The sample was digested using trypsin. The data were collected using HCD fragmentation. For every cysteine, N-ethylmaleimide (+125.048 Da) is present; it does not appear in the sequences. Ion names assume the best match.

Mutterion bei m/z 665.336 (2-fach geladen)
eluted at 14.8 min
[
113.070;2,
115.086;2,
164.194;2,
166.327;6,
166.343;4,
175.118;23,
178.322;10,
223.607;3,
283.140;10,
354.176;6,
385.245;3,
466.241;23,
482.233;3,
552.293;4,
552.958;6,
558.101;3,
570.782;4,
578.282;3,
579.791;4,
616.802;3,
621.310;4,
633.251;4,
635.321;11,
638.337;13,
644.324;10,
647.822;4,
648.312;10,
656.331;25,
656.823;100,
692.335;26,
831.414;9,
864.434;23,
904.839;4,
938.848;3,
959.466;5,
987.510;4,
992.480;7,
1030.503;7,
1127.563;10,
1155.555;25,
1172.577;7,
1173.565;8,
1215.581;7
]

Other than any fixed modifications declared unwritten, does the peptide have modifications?
Nope.

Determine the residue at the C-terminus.
R = arginine.

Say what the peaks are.
y1 = 175.12; y4 = 466.24; y6 = 692.34; y11++ = 616.80; b3 = 283.14; b4 = 354.18; b5 = 482.23; b6 = 638.34; b8 = 864.43; b10 = 992.48; b11 = 1155.56; b11++ = 578.28; y7-NH3 = 831.41; y8-NH3 = 959.47; y9-NH3 = 1030.50; y10-NH3++ = 579.79; y11-NH3 = 1215.58; b6-NH3 = 621.31; a11 = 1127.56; precursor-H2O++ = 656.33; precursor-NH3++ = 656.82

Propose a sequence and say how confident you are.
PGQAQRPEGAYR
Reliability: confident, 99%

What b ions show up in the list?
b3, b4, b5, b6, b8, b10 and b11.

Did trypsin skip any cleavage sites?
No.

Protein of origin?
BY PROTMAP: gi|472588454|gb|EMS25926.1| 40S ribosomal protein s10 [Rhodosporidium toruloides NP11] gi|647396246|emb|CDR38270.1| RHTO0S03e07228g1_1 [Rhodosporidium toruloides] (FGENESH: predicted gene_1.568, A0A0K3C7U8, Rhodotorula toruloides), residues 100 to 111 (not unique: other genes encoding it, 1).

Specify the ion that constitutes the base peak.
The peak at m/z 656.823 belongs to precursor-NH3++, i.e. the whole peptide after loss of ammonia.